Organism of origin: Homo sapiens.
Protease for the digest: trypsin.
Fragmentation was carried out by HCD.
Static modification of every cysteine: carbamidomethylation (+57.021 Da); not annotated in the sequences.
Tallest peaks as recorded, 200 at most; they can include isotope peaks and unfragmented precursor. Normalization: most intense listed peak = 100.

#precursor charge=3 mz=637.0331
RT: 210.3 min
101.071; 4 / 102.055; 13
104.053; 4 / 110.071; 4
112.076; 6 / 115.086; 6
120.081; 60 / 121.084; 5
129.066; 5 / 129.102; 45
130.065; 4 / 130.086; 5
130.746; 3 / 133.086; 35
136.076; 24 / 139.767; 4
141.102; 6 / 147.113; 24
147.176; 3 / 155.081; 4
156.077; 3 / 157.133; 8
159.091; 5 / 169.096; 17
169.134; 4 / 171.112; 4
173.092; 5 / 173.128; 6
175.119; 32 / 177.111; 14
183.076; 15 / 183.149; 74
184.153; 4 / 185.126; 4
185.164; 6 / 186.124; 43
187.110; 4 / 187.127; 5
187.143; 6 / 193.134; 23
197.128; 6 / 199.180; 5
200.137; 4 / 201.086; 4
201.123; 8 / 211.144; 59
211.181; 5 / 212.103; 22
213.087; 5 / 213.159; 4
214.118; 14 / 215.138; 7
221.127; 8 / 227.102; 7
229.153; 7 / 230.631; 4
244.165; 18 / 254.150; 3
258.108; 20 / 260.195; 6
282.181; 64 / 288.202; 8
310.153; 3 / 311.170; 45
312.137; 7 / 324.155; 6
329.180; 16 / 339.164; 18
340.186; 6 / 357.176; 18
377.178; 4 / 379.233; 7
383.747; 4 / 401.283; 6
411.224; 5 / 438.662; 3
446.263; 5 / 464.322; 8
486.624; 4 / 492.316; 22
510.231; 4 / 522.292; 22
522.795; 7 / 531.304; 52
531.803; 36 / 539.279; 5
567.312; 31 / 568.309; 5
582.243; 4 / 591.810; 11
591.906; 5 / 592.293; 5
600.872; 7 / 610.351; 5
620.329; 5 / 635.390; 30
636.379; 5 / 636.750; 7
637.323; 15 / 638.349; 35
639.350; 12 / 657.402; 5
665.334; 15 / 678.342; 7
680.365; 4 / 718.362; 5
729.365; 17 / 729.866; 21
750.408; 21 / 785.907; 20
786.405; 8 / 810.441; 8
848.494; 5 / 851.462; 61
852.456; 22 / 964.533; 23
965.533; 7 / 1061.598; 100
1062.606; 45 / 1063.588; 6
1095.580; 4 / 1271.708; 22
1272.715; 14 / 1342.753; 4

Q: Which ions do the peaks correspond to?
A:
- 175.119: y1
- 288.202: y2
- 401.283: y3
- 635.390: y5
- 750.408: y6
- 851.462: y7
- 964.533: y8
- 1061.598: y9
- 531.304: y9(2+)
- 1271.708: y11
- 1342.753: y12
- 201.086: b2
- 258.108: b3
- 357.176: b4
- 567.312: b6
- 848.494: b9
- 522.292: y9-18(2+)
- 183.076: b2-18
- 339.164: b4-18
- 620.329: b7-18
- 102.055: a1
- 173.092: a2
- 329.180: a4
- 254.150: internal GVP
- 282.181: internal PLA
- 379.233: internal PLAP
- 492.316: internal PLAPL
- 120.081: immonium F
- 121.084: immonium F M+1
- 522.795: y9-18(2+) M+1
- 531.803: y9(2+) M+1
- 965.533: y8 M+1
- 1062.606: y9 M+1
- 1272.715: y11 M+1

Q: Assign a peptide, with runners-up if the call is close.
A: EAGVPLAPLPLTDSFLLR [confident, 99%]

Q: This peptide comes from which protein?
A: Alpha-tocopherol transfer protein (TTPA, P49638), residues 37 to 54.